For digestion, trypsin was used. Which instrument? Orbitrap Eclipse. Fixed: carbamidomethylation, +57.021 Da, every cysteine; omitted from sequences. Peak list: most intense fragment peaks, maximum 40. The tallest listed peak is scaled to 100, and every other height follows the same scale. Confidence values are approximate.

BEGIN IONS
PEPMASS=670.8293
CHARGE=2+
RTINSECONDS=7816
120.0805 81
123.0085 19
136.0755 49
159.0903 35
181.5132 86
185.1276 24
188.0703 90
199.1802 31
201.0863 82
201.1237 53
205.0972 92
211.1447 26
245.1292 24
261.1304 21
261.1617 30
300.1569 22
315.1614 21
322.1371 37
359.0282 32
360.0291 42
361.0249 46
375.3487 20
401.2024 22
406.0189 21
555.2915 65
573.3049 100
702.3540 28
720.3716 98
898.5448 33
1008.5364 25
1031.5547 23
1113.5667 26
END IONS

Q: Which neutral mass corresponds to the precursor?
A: 1339.644 Da, where the mass equals 2 times (m/z − 1.00728).

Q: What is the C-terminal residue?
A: It is tryptophan (W).

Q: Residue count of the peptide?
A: Residues: 12.

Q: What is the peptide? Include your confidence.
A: AEVTGYFPLGTW
Match confidence: confident
Runners-up: n/a

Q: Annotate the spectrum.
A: y5 (573.3049) | y6 (720.3716) | y1 (205.0972) | b2 (201.0863) | F immonium (120.0805) | y5-H2O (555.2915) | internal VT (201.1237) | Y immonium (136.0755) | internal TGY (322.1371) | W immonium (159.0903) | y6-H2O (702.3540) | internal PL (211.1447) | internal FP (245.1292) | b3 (300.1569) | b4 (401.2024)

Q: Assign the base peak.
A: It is y5 at m/z 573.3049: the last 5 residues (PLGTW), charge 1+.

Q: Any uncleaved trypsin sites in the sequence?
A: None present.